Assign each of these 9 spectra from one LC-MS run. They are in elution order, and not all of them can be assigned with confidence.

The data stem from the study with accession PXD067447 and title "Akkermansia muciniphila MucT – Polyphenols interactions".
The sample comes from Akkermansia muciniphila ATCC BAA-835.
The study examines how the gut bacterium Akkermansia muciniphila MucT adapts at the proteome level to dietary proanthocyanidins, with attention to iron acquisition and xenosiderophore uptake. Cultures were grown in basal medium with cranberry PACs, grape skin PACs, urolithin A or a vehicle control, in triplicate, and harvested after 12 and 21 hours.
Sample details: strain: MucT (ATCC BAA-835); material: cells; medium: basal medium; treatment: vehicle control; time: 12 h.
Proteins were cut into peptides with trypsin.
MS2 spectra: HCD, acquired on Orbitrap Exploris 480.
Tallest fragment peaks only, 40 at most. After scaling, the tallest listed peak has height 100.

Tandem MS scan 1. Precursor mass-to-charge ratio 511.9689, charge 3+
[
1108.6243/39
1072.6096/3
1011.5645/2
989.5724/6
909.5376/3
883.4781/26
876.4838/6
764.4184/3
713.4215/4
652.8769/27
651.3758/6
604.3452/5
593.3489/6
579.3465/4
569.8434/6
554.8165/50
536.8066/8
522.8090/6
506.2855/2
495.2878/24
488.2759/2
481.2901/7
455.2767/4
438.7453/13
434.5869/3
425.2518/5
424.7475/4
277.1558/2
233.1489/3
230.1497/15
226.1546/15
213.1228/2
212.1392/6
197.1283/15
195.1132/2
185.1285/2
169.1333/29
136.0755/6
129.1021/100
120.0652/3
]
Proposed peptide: no reliable match
Observed mass: 1532.885 Da

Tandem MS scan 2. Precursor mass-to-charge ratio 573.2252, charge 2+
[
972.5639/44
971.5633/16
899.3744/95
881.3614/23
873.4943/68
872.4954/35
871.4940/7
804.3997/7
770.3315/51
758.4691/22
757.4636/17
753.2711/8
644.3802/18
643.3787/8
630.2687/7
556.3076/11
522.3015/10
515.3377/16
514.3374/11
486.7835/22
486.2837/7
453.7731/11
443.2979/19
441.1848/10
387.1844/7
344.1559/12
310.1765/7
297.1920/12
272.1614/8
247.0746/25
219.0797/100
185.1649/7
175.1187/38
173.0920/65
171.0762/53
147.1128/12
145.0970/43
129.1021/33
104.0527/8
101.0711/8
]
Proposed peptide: no reliable match
Observed mass: 1144.436 Da
Seems to contain ions of: TAVDLEAPAKK (2+), giving 147.11 is y1, 173.09 is b2, 272.16 is b3, 387.18 is b4, 443.30 is y4, 514.34 is y5, 643.38 is y6, 871.49 is y8

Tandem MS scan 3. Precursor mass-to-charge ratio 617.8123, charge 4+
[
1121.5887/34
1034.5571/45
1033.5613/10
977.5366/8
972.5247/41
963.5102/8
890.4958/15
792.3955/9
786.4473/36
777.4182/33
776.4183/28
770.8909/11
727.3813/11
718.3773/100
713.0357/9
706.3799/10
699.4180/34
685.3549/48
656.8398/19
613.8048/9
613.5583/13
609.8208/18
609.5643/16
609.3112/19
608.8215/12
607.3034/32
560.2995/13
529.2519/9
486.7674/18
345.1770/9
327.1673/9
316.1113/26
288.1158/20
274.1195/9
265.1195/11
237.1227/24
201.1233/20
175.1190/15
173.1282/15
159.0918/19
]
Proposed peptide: no reliable match
Observed mass: 2467.220 Da

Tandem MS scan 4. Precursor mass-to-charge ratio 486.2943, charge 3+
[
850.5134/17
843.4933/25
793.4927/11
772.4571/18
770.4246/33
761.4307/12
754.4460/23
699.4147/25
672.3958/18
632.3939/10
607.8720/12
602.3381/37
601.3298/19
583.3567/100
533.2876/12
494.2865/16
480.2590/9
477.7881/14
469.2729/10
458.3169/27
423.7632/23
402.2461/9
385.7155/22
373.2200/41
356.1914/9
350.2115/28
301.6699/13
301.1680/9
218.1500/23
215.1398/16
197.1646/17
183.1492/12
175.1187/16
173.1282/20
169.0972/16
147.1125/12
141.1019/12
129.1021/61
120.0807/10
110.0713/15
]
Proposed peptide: ALGKNVLITK(ac)MAR, probability 40%
Observed mass: 1455.861 Da
Fragment matches: 175.12 is y1, 583.36 is b6, 761.43 is y6

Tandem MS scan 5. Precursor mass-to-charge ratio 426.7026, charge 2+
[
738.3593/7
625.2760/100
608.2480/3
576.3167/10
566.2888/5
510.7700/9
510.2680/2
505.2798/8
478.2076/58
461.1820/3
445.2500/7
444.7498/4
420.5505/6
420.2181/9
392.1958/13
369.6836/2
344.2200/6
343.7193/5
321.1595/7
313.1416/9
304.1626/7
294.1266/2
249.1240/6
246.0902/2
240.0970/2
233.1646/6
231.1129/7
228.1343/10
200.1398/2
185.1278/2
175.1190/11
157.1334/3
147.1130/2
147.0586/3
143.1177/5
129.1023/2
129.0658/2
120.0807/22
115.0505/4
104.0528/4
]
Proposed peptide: unidentified
Observed mass: 851.391 Da

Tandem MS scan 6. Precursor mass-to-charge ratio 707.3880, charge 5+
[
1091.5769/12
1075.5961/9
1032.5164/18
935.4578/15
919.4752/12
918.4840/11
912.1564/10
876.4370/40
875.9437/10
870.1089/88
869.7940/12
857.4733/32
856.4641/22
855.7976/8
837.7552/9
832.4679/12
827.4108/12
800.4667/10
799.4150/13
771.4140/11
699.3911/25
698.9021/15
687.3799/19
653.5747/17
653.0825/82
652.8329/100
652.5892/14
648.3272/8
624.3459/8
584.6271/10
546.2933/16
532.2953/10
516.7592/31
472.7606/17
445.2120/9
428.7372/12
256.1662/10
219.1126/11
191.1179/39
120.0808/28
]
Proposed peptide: unassigned
Observed mass: 3531.904 Da

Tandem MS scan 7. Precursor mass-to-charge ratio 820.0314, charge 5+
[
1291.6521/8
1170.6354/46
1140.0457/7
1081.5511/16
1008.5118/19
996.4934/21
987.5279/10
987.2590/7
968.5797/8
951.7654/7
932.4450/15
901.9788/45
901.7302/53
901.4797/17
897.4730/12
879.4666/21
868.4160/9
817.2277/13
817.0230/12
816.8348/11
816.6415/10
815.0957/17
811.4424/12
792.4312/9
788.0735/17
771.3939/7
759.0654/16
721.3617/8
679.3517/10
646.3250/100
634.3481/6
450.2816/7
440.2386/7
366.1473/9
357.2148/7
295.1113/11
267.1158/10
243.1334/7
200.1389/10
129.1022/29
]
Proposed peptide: no confident match
Observed mass: 4095.121 Da

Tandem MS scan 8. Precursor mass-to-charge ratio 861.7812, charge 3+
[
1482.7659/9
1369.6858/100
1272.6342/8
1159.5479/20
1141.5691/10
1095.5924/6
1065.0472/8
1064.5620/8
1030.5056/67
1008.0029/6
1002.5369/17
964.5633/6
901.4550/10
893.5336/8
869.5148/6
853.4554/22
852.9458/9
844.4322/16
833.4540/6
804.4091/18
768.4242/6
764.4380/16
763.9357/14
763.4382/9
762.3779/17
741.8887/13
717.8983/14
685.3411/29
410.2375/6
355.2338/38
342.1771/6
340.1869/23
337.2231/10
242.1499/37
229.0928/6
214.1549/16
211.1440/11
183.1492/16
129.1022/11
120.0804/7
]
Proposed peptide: no peptide assigned
Observed mass: 2582.322 Da

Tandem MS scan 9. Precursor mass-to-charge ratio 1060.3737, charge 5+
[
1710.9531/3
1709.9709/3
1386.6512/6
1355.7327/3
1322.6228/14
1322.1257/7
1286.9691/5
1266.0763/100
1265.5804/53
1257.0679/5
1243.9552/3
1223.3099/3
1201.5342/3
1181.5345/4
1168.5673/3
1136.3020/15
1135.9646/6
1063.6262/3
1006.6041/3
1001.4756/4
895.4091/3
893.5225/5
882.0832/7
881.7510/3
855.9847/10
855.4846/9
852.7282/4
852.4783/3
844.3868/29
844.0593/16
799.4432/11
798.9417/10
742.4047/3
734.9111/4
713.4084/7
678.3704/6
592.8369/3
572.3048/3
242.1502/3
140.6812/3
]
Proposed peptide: no confident match
Observed mass: 5296.832 Da